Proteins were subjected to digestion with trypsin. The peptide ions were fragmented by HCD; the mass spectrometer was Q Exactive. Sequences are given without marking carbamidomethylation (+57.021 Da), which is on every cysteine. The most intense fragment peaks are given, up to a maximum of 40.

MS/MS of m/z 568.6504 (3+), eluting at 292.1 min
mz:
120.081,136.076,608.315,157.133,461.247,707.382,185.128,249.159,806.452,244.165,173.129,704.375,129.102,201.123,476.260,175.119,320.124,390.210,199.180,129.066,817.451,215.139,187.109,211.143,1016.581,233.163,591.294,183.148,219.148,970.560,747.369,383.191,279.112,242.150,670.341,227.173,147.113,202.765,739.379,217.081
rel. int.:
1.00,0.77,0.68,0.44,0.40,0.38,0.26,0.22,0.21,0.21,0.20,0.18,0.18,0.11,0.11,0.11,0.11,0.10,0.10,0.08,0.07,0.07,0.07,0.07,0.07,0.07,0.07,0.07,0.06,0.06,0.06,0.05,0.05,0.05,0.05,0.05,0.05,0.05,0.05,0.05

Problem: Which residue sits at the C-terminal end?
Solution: The residue is arginine (R).

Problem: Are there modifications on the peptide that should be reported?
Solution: No, none.

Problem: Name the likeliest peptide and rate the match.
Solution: ALESSLSPIVVFATNR [0.99]

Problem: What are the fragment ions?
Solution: {"y1": 175.119, "y3": 390.210, "y4": 461.247, "y5": 608.315, "y6": 707.382, "y7": 806.452, "y9": 1016.581, "b2": 185.128, "y5-NH3": 591.294, "b4-H2O": 383.191, "b7-H2O": 670.341, "a2": 157.133, "internal SL-CO": 173.129, "internal PI-CO": 183.148, "internal SL": 201.123, "internal PI": 211.143, "internal ES": 217.081, "F immonium": 120.081}

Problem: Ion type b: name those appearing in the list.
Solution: b2.

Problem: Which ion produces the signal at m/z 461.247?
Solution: The signal at m/z 461.247 is annotated y4: the last 4 residues (ATNR), charge 1+.

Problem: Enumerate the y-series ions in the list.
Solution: y1, y3, y4, y5, y6, y7 and y9.